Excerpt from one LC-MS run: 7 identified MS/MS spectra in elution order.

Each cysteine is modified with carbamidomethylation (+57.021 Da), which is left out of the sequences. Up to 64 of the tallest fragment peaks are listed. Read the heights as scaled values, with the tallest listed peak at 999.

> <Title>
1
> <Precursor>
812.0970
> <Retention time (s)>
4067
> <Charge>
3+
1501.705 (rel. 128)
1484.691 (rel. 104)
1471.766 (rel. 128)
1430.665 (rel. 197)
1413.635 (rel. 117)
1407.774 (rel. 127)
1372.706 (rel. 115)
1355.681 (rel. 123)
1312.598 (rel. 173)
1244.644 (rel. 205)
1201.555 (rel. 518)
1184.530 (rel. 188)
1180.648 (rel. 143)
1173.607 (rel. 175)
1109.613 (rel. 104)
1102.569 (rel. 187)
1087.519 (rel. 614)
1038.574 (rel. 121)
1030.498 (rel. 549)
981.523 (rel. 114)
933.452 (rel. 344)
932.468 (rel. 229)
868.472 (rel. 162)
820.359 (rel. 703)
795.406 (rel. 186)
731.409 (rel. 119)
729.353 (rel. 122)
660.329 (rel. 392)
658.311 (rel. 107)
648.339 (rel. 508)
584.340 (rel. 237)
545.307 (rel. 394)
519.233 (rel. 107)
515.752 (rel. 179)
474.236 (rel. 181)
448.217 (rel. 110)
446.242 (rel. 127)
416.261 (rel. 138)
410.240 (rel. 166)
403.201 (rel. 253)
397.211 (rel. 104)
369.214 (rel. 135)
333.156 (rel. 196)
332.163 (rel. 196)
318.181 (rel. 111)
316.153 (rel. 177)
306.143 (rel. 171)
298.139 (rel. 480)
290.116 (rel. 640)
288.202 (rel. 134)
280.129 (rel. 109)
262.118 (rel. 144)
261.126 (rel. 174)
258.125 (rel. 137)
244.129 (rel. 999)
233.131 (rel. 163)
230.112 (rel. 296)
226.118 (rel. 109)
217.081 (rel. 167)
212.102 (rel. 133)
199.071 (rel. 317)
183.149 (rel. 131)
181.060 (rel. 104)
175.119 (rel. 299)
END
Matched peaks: 648.339 y6, 795.406 y7 +F, 932.468 y8 +H, 1102.569 y10 +GI, 1173.607 y11 +A, 1244.644 y12 +A, 1372.706 y13 +Q, 1471.766 y14 +V, 290.116 b3 +AAM[Oxidation], 403.201 b4 +L, 474.236 b5 +A, 584.340 y6-CH4SO, 731.409 y7-CH4SO, 868.472 y8-CH4SO, 1038.574 y10-CH4SO, 1109.613 y11-CH4SO, 1180.648 y12-CH4SO, 1355.681 y13-NH3, 1407.774 y14-CH4SO, 226.118 b3-CH4SO, 410.240 b5-CH4SO, 262.118 a3, 446.242 a5, 212.102 int ATG-H2O, 230.112 int ATG, 244.129 int AAT, 306.143 int TGF, 318.181 int GFI, 332.163 int AM[Oxidation]L
Ranking:
* AAM[Oxidation]LAATGFIVQAAGIHFPGM[Oxidation]LSK - very likely
Formula: C110H176N28O30S2; Theoretical neutral mass: 2433.2549 Da; Precursor mass error: +5.9 ppm
Apparently also in the isolation window: ESVVGGFAWATQNGPLCDEQLR (3+), giving 175.119 y1, 217.081 b2, 288.202 y2, 416.261 y3, 545.307 y4, 660.329 y5, 820.359 y6, 1030.498 y8, 1087.519 y9, 1201.555 y10, 1430.665 y12, 1501.705 b15

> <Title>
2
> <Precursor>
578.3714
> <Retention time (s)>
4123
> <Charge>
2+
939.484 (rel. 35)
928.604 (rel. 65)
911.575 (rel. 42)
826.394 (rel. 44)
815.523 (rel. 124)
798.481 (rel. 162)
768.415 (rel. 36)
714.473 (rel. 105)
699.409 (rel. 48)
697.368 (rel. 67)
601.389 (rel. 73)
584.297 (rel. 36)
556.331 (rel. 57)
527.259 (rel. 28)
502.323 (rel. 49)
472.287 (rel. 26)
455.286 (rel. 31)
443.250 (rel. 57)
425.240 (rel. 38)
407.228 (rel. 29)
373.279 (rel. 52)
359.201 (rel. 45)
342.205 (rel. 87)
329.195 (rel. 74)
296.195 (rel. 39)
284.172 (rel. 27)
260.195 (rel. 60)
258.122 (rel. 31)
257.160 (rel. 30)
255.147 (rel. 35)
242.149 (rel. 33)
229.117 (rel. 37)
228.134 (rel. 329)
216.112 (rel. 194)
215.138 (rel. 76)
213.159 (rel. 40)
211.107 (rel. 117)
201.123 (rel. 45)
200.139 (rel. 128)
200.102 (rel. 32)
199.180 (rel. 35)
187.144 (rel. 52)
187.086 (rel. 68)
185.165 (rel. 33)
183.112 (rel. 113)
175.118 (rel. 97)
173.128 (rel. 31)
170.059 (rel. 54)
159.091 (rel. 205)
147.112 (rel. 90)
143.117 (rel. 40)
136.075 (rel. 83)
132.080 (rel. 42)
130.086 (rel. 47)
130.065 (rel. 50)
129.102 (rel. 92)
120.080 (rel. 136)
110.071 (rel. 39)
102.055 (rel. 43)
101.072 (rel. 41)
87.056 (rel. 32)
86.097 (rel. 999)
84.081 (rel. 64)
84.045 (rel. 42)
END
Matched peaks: 147.112 y1 +K, 260.195 y2 +L, 373.279 y3 +I, 502.323 y4 +E, 601.389 y5 +V, 714.473 y6 +L, 815.523 y7 +T, 928.604 y8 +L, 228.134 b2 +LN, 129.102 y1-H2O, 130.086 y1-NH3, 911.575 y8-NH3, 211.107 b2-NH3, 425.240 b4-NH3, 200.139 a2, 185.165 int LV-CO, 187.144 int LT-CO, 201.123 int VE-CO, 213.159 int LV, 215.138 int LT, 229.117 int VE, 443.250 int TLVE, 455.286 int LVEI, 84.045 Imm-E-H2O, 84.081 Imm-K-NH3, 86.097 Imm-L/I, 87.056 Imm-N, 102.055 Imm-E
Ranking:
* LNLTLVEILK - near certain
Formula: C54H98N12O15; Theoretical neutral mass: 1154.7275 Da; Precursor mass error: +0.7 ppm

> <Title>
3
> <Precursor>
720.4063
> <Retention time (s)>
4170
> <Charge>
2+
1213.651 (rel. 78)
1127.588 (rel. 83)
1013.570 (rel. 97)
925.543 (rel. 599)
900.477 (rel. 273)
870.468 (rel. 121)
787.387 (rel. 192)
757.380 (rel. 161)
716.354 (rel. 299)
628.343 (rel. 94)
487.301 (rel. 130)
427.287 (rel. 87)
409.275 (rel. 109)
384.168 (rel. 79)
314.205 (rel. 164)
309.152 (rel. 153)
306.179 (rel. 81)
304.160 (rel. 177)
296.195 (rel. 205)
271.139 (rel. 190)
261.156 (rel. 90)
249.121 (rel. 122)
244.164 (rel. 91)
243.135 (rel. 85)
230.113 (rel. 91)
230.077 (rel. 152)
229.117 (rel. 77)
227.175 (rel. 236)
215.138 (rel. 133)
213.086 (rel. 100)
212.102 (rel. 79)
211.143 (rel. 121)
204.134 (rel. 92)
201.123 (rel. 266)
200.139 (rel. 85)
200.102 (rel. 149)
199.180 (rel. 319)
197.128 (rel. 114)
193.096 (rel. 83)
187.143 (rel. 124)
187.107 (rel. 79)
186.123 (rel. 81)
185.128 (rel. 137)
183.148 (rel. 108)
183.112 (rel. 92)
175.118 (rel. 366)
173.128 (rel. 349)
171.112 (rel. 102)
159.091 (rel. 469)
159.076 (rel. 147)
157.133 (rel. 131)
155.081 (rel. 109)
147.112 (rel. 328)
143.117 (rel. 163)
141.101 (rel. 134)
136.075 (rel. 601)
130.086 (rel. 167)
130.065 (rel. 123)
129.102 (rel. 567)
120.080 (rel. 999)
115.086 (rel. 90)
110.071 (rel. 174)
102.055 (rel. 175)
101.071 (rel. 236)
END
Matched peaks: 175.118 y1 +R, 487.301 y4 +LAQ, 925.543 y8, 200.102 b2 +QA, 271.139 b3 +A, 384.168 b4-H2O, 101.071 a1
Ranking:
* QAAMIPLLDLAQR - very likely
Formula: C63H110N18O18S; Theoretical neutral mass: 1438.7966 Da; Precursor mass error: +1.0 ppm

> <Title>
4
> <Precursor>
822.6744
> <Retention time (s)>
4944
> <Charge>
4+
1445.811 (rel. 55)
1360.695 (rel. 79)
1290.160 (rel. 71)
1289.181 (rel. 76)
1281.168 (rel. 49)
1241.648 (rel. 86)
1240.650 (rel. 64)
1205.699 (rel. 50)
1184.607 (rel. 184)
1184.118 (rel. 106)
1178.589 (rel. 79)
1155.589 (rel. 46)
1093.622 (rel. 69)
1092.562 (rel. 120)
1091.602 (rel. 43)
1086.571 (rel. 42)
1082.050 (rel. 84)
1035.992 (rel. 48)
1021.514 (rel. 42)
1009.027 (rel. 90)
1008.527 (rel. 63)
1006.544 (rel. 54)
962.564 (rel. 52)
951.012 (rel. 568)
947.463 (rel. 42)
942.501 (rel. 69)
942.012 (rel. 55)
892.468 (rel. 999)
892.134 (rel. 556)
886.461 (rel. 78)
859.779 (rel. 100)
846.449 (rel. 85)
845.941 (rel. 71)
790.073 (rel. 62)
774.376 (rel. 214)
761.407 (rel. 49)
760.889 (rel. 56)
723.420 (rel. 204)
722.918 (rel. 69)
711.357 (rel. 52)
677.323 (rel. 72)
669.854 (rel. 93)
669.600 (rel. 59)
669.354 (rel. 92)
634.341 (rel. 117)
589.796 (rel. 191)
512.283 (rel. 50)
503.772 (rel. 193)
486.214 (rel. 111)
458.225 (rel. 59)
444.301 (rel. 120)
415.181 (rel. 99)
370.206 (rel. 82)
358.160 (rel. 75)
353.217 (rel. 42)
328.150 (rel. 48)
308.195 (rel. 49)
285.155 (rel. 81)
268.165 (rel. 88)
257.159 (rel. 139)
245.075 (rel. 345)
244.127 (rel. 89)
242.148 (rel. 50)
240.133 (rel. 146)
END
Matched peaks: 444.301 y3 +RLR, 1006.544 y8, 503.772 y8²⁺, 1178.589 y10 +GD, 589.796 y10²⁺, 711.357 y12²⁺ +KD, 760.889 y13²⁺ +V, 845.941 y15²⁺ +GL, 951.012 y17²⁺ +PL, 634.341 y17³⁺, 1008.527 y18²⁺ +D, 1082.050 y19²⁺ +F, 1155.589 y20²⁺ +F, 1184.118 y21²⁺ +G, 1240.650 y22²⁺ +L, 1289.181 y23²⁺ +P, 859.779 y23³⁺, 892.134 y24³⁺ +P, 245.075 b2 +DE, 358.160 b3 +L, 415.181 b4 +G, 486.214 b5 +A, 942.012 y17-H2O²⁺, 942.501 y17-NH3²⁺, 458.225 a5, 242.148 int LGA, 244.127 int KD, 268.165 int PLG, 308.195 int PPL, 370.206 int LGAQ, 512.283 int PPLGF, 677.323 int PLGFFD, 846.449 y15²⁺ isotope, 892.468 y24³⁺ isotope, 1009.027 y18²⁺ isotope
Ranking:
* DELGAQPPLGFFDPLGLVKDGDQATFDRLR - near certain
Formula: C148H227N39O46; Theoretical neutral mass: 3286.6622 Da; Precursor mass error: +1.9 ppm

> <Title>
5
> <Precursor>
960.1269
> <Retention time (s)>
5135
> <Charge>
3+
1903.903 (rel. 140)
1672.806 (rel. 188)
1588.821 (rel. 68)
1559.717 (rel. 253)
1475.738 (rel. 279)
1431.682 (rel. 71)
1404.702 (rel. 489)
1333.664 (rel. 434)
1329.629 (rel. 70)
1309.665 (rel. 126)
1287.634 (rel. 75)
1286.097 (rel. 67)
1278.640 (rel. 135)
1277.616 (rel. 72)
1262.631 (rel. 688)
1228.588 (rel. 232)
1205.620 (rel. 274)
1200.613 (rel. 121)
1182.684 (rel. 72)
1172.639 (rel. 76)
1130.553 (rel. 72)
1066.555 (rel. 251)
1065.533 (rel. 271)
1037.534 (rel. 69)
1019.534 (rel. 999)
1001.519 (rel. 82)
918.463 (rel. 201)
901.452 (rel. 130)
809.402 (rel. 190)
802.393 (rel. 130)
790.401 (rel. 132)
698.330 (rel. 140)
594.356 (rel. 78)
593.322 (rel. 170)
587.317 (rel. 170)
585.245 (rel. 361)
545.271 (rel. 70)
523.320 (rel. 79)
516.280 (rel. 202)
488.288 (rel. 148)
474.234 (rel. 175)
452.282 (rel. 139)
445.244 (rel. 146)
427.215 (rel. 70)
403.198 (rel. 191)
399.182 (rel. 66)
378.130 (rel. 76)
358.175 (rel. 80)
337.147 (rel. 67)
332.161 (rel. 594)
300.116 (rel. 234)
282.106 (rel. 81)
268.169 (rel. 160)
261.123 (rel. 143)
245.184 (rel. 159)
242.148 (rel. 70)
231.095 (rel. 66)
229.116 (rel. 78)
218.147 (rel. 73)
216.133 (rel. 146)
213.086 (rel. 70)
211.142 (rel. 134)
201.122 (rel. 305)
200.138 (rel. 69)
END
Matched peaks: 245.184 y2 +LL, 790.401 b6, 918.463 b7 +Q, 1065.533 b8 +F, 1228.588 b9 +Y, 1329.629 b10 +T, 1559.717 b12 +TE, 1672.806 b13 +I, 1037.534 a8
Ranking:
* YLRDIEQFYTTEITEM[Oxidation]PSDVADLL - very likely
Formula: C128H196N28O45S; Theoretical neutral mass: 2877.3630 Da; Precursor mass error: -1.4 ppm
Apparently also in the isolation window: LAM[Oxidation]LAAAGWPLSELFDAK (2+), giving 218.147 y2, 332.161 b3, 445.244 b4, 516.280 b5, 587.317 b6, 593.322 y5, 809.402 y7, 901.452 b9, 1019.534 y9, 1262.631 y11, 1333.664 y12, 1404.702 y13, 1475.738 y14, 1588.821 y15

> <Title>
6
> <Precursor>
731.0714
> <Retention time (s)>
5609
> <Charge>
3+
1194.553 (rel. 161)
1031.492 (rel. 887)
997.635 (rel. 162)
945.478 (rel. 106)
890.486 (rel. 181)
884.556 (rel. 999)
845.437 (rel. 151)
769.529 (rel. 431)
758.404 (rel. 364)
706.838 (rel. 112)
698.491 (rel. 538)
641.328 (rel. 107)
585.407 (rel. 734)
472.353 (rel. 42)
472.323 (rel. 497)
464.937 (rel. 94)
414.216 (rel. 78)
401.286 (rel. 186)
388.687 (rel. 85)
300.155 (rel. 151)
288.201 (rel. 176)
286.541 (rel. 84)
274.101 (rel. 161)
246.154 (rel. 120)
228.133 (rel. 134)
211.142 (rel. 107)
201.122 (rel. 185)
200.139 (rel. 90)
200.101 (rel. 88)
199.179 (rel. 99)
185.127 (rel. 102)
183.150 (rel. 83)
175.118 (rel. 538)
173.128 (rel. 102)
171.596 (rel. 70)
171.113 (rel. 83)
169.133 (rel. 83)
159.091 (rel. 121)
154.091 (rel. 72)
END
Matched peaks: 175.118 y1 +R, 288.201 y2 +L, 401.286 y3 +L, 472.323 y4 +A, 585.407 y5 +L, 698.491 y6 +I, 769.529 y7 +A, 884.556 y8 +D, 997.635 y9 +L, 758.404 b8, 845.437 b9 +S, 1031.492 b11 +AD, 1194.553 b12 +Y, 641.328 b7-H2O, 414.216 b9-H2O²⁺, 173.128 int TV-CO, 185.127 int AI, 201.122 int TV, 274.101 int SAD, 300.155 int LDA
Ranking:
* KGETAATVSADYLDAILALLR - near certain
Formula: C97H163N25O32; Theoretical neutral mass: 2190.1896 Da; Precursor mass error: +1.3 ppm

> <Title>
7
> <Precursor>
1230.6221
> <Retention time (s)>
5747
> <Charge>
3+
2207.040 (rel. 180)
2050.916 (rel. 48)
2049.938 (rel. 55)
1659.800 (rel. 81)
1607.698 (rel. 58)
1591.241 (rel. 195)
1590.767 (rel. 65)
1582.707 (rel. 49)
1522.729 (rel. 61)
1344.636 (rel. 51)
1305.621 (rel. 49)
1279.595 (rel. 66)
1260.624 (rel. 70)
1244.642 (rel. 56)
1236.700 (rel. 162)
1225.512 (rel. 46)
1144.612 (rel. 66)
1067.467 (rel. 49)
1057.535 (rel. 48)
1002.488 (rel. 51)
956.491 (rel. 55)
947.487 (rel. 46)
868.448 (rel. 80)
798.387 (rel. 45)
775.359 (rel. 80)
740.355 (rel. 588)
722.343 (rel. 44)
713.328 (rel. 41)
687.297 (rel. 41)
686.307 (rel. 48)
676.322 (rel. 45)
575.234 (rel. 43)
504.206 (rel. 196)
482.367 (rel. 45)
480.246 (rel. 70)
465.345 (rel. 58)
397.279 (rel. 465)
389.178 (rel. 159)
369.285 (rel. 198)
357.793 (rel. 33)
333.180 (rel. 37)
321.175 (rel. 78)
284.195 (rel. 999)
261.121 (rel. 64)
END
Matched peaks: 333.180 y3 +EGK, 480.246 y4 +F, 740.355 y6 +PY, 868.448 y7 +K, 1144.612 y9 +YL, 2049.938 y17, 1590.767 y28²⁺, 284.195 b3 +AVL, 397.279 b4 +I, 722.343 y6-H2O, 369.285 a4, 261.121 int PY, 389.178 int PYQ, 504.206 int PYQD
Ranking:
* AVLILPYQDSLASLGVEDANVFDDYLKPYFEGK - very likely
Formula: C172H257N37O53; Theoretical neutral mass: 3688.8552 Da; Precursor mass error: -2.9 ppm

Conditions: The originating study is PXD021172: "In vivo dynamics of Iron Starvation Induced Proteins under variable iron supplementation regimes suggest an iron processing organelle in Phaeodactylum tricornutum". The sample was prepared from Phaeodactylum tricornutum. The protease used was trypsin. Instrument of acquisition: Q Exactive Plus.